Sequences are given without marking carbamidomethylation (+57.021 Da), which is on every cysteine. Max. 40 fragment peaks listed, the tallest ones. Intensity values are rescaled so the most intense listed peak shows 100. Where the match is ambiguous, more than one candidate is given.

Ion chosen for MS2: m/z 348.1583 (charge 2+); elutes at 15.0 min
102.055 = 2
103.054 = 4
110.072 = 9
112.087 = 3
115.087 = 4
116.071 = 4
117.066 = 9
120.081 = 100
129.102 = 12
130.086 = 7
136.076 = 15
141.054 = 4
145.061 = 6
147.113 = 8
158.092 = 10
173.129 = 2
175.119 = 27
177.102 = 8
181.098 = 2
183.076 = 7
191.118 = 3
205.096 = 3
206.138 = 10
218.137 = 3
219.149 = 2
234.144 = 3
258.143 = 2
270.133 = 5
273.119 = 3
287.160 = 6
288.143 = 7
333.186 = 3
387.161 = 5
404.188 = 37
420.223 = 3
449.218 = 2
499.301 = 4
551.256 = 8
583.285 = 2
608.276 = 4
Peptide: SGFGGDR
Match confidence: highly likely, 95%
Formula: C28H42N10O11
Bonds covered: 4 of 6
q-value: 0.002
Neutral mass: 694.302 Da
Order not fixed by the main ion series: G4-D6
Labelled peaks: imm. R-NH3 (112.087); a2 (117.066); imm. F (120.081); b2 (145.061); y1-NH3 (158.092); y1 (175.119); internal-GF-CO (177.102); internal-GF (205.096); y2-NH3 (273.119); y4-NH3 (387.161); y4 (404.188); y5 (551.256); y6 (608.276)

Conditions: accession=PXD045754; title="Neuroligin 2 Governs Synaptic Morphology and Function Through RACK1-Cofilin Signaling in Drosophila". Sample from Drosophila melanogaster. Conditions of this sample: extract: affinity pull-down. Enzyme: trypsin. Instrument and fragmentation method: Q Exactive, HCD.